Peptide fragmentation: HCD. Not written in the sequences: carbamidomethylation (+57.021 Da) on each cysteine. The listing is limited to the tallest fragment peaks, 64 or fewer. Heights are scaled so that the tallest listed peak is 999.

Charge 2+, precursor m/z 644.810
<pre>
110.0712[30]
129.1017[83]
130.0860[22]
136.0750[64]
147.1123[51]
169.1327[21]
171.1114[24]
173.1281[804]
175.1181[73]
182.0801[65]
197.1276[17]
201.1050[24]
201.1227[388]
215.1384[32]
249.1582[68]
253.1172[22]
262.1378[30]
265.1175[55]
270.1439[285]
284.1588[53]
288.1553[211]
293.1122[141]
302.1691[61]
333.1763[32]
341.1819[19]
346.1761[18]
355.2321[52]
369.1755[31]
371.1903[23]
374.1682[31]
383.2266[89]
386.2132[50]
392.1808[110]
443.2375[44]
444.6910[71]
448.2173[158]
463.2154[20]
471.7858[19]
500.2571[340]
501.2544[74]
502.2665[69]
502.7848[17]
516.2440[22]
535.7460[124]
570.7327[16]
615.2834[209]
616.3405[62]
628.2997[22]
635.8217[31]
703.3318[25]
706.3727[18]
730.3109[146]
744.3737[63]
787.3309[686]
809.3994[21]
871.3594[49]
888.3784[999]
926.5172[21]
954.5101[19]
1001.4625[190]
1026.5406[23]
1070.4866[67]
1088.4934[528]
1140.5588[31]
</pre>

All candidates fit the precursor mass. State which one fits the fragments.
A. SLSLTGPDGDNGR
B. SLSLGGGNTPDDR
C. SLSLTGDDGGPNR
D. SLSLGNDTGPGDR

It's C: SLSLTGDDGGPNR. Matching the b and y ions to the spectrum gives 9 for A, 7 for B, 13 for C and 7 for D.

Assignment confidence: confident
Marked peaks:
mz,ion
173.1281,a2
175.1181,y1
197.1276,int(LT-18)
201.1227,b2
215.1384,int(LT)
270.1439,b3-18
284.1588,int(SLT-18)
288.1553,b3
302.1691,int(SLT)
383.2266,b4-18
386.2132,y3
443.2375,y4
444.6910,y9(2+)
500.2571,y5
535.7460,y11-18(2+)
615.2834,y6
730.3109,y7
787.3309,y8
871.3594,y9-17
888.3784,y9
1001.4625,y10
1070.4866,y11-18
1088.4934,y11